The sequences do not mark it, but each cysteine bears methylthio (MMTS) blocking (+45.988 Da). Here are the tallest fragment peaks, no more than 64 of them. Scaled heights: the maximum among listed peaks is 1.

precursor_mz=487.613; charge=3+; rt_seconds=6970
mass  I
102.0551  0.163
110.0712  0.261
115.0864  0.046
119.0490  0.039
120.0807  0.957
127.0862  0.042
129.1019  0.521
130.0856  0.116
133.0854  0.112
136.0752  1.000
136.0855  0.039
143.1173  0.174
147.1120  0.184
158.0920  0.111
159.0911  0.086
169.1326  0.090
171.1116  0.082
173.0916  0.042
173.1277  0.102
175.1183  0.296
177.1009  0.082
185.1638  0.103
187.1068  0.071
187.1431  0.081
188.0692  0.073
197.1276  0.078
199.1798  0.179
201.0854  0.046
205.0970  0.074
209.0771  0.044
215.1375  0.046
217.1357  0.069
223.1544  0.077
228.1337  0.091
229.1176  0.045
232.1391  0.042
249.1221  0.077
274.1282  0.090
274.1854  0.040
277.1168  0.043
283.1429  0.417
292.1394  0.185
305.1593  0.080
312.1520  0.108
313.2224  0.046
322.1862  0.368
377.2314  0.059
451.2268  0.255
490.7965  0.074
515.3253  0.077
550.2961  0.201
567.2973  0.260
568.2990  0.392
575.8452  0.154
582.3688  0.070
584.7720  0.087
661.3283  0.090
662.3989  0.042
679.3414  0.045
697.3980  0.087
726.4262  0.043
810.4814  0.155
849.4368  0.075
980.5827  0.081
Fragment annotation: 110.0712 [imm(H)] | 120.0807 [imm(F)] | 129.1019 [y1-H2O] | 130.0856 [y1-NH3] | 136.0752 [imm(Y)] | 147.1120 [y1] | 228.1337 [internal GLG] | 283.1429 [a2] | 490.7965 [y9++] | 575.8452 [y11++] | 582.3688 [y5] | 697.3980 [y6] | 810.4814 [y7] | 980.5827 [y9]
Peptide call: YFGLGLLDHAVKK (secure, 99%)
Explained intensity: 45% | Protein match: Protein MSN5 (MSN5, P52918) | Location: 61-73 | Protein's organism: Saccharomyces cerevisiae | Residues the ladder does not order: Y1-F2, G3-L4, G5-L6, H9-K12

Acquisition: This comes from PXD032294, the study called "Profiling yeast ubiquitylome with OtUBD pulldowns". Sampled organism(s): Saccharomyces cerevisiae. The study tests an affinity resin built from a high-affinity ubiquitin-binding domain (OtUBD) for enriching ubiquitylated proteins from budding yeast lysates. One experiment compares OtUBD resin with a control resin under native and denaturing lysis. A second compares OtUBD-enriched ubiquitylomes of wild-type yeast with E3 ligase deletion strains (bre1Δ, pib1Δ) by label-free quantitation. Proteins were digested with trypsin. The instrument in this experiment was Q Exactive.